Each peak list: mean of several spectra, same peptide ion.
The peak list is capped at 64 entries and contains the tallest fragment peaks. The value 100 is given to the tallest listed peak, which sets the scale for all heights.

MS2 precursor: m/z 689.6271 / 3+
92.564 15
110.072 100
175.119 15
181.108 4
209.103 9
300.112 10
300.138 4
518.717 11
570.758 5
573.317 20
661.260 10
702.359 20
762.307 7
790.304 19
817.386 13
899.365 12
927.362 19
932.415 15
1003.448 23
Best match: C[Pyro-carbamidomethyl]RHSHEHHADDEPCVVR [confident]
Modified residues: cyclised carbamidomethylation on C1; Intensity explained: 92%; Backbone bonds with an ion: 10 of 16; Protein match: Glutamate--tRNA ligase (gltX, P04805); Protein positions: 125-141; Protein's organism: Escherichia coli; Residues the ladder does not order: C1-R2, H3-H5, P13-V16
Marked peaks: {"110.072": "immonium H", "1003.448": "y(9)", "702.359": "y(6)", "573.317": "y(5)", "790.304": "b(6)", "927.362": "b(7)", "175.119": "y(1)", "932.415": "y(8)", "817.386": "y(7)", "899.365": "a(7)", "300.112": "b(2)", "661.260": "b(5)", "209.103": "internal-HA", "762.307": "a(6)", "570.758": "y(10)²⁺", "300.138": "internal-PCV", "181.108": "internal-HA-CO"}

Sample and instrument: The specimen is from Escherichia coli. Ions fragmented via HCD.